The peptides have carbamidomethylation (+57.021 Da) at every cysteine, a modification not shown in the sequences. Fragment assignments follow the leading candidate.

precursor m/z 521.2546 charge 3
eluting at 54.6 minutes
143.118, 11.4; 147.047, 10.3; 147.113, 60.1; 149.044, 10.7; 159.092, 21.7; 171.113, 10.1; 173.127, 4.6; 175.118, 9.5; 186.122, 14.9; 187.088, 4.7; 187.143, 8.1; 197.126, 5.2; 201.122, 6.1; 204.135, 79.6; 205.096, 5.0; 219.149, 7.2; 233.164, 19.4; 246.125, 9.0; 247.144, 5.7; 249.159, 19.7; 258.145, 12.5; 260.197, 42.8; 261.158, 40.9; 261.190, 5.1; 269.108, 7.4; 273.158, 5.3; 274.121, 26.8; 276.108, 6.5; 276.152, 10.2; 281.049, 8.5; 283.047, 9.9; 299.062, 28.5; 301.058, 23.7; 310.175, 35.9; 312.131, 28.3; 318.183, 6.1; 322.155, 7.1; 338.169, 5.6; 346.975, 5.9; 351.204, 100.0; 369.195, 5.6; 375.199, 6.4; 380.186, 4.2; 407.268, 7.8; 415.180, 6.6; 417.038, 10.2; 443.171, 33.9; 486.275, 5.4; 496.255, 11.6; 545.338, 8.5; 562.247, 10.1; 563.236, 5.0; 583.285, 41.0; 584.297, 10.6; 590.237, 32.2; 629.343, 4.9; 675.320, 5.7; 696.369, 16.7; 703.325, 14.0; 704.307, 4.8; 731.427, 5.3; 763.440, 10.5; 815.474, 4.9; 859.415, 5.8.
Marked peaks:
* 147.113 = y1
* 583.285 = y4
* 310.175 = y2
* 443.171 = b4
* 590.237 = b5
* 312.131 = b3
* 159.092 = immonium W
* 696.369 = y5
* 703.325 = b6
* 496.255 = y3
* 562.247 = a5
Leading candidate: SSHMFIYISWYK
Assignment confidence: confident, 99%
Modified residues: none
Monoisotopic mass: 1560.7435 Da
Precursor error: -1.0 ppm
Share of listed intensity explained: 30%
Backbone bonds with an ion: 9 of 11
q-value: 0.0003
Organism: Homo sapiens
Measured neutral mass: 1560.742 Da
Residues the ladder does not order: S1-H3

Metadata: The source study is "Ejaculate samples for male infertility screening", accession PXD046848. Source organism: Homo sapiens. Sample conditions: material: spermatozoa; clinical group: healthy normozoospermic fertile. The digest was prepared with trypsin. Recorded on Q Exactive HF.